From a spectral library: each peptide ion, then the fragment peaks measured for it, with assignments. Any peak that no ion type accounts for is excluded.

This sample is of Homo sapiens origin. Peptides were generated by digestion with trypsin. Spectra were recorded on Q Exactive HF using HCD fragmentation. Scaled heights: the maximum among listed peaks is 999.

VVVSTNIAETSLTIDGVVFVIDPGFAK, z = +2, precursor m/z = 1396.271
m/z 199.1441 y 63 ion b2 | m/z 298.2126 y 32 ion b3 | m/z 302.1506 y 33 ion internal-PGF | m/z 373.1873 y 46 ion internal-PGFA | m/z 416.2143 y 51 ion internal-STNI |
m/z 519.2936 y 999 ion y5 | m/z 582.3257 y 49 ion b6-H2O | m/z 583.3099 y 31 ion b6-NH3 | m/z 600.3358 y 66 ion b6 | m/z 634.3197 y 201 ion y6 |
m/z 695.4154 y 29 ion b7-H2O | m/z 696.3967 y 39 ion b7-NH3 | m/z 713.4196 y 153 ion b7 | m/z 747.4042 y 118 ion y7 | m/z 767.4305 y 37 ion b8-NH3 |
m/z 784.4617 y 44 ion b8 | m/z 846.4728 y 114 ion y8 | m/z 896.4765 y 27 ion b9-NH3 | m/z 913.4948 y 59 ion b9 | m/z 993.5421 y 173 ion y9 |
m/z 996.5363 y 28 ion b10-H2O | m/z 997.5302 y 33 ion b10-NH3 | m/z 1014.5494 y 50 ion b10 | m/z 1083.5729 y 36 ion b11-H2O | m/z 1092.6106 y 142 ion y10 |
m/z 1196.6498 y 27 ion b12-H2O | m/z 1248.7017 y 164 ion y12 | m/z 1297.6947 y 35 ion b13-H2O | m/z 1363.7301 y 173 ion y13 | m/z 1476.8114 y 96 ion y14 |
m/z 1560.8398 y 27 ion y15-NH3 | m/z 1577.8604 y 200 ion y15 | m/z 1690.9421 y 74 ion y16 | m/z 1777.9843 y 115 ion y17 | m/z 1879.0337 y 118 ion y18 |
m/z 2008.0795 y 71 ion y19 | m/z 2079.1099 y 145 ion y20
Confidence in the match: 0.99